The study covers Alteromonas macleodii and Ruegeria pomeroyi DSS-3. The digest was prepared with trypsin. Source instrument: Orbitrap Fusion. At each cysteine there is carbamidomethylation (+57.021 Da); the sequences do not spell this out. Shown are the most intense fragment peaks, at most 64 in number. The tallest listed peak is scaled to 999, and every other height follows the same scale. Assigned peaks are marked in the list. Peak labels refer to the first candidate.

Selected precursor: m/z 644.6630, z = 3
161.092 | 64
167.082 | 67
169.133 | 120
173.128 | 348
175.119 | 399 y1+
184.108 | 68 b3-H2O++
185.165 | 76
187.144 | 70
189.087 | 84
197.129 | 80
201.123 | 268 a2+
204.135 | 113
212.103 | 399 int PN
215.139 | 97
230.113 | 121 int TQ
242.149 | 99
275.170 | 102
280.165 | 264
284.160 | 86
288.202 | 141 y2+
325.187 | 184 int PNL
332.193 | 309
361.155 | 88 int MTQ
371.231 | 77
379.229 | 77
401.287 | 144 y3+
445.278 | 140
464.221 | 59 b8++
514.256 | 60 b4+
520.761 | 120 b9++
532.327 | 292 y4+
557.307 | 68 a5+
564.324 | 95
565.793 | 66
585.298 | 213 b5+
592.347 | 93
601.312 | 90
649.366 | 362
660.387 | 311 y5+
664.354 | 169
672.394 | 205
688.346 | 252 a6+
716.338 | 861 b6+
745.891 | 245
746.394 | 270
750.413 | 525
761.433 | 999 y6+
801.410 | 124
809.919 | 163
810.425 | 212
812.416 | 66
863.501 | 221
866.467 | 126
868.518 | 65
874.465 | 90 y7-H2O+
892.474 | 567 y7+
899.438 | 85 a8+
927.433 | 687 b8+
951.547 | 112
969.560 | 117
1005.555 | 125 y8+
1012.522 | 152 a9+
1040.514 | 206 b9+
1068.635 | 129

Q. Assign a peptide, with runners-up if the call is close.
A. DLREAMPNLMTQMLLR
P(correct): 0.90
Likely also present: STLEKLPVTVITGFLGAGK (3+), giving b2+ 189.087, y2+ 204.135, y3+ 275.170, y4+ 332.193, y5+ 445.278, y6+ 592.347, y7+ 649.366, b6+ 672.394, y8+ 750.413, y9+ 863.501, b8+ 868.518, b9+ 969.560, b10+ 1068.635